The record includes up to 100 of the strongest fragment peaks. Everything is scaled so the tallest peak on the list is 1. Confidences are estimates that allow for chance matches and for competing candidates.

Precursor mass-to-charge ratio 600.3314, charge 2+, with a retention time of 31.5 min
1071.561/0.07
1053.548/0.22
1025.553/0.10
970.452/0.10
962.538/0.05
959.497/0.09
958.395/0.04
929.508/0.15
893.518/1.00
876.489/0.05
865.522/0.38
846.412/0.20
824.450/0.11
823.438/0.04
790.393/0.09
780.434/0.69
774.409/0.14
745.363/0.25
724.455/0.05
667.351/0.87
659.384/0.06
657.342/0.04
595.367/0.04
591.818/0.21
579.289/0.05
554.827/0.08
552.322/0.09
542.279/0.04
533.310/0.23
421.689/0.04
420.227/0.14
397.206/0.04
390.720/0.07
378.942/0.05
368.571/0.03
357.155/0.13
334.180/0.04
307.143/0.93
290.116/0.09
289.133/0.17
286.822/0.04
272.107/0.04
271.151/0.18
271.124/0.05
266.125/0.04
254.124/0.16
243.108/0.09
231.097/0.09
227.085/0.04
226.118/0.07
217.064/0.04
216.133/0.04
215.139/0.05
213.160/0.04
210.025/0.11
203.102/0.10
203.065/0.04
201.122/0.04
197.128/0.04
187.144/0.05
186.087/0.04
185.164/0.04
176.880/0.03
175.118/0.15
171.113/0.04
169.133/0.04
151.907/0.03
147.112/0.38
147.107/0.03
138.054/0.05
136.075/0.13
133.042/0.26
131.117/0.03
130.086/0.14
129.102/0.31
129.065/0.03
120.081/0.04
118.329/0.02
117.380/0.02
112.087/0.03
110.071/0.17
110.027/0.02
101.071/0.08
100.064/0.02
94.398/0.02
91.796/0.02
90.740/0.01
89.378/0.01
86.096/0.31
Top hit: NRPALDLLC[Carbamidomethyl]K, very high, 99%
Formula: C51H90N16O15S
Calculated mass: 1198.6492 Da
Precursor mass error: -0.8 ppm
Bond coverage: 6 of 9
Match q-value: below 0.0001
Measured neutral mass: 1198.648 Da
Peaks accounted for: 147.11 -> y1, 307.14 -> y2, 420.23 -> y3, 533.31 -> y4, 929.51 -> y8, 271.15 -> b2, 552.32 -> b5, 667.35 -> b6, 334.18 -> b6(2+), 780.43 -> b7, 390.72 -> b7(2+), 893.52 -> b8, 1053.55 -> b9, 129.10 -> y1-H2O, 130.09 -> y1-NH3, 289.13 -> y2-H2O, 290.12 -> y2-NH3, 254.12 -> b2-NH3, 876.49 -> b8-NH3, 865.52 -> a8, 1025.55 -> a9, 591.82 -> precursor-NH3(2+), 397.21 -> internal PALD, 86.10 -> imm. L/I, 112.09 -> imm. R-NH3, 133.04 -> imm. C(cam)
Further peaks fit a co-eluting peptide: GGQITPNMIDR, charge 2, m/z 601.30; its peaks: 175.12 -> y1, 243.11 -> b3, 745.36 -> y6, 846.41 -> y7, 959.50 -> y8

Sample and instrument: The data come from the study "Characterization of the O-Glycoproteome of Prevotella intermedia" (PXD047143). The biological material was derived from Prevotella intermedia ATCC 25611 = DSM 20706. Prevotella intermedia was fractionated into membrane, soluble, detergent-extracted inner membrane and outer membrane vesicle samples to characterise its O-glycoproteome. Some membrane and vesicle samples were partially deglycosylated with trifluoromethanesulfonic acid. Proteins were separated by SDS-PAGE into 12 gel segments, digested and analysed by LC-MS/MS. Recorded for this sample: strain: ATCC 25611. Digested with trypsin. The experiment used Orbitrap Fusion Lumos as its mass spectrometer.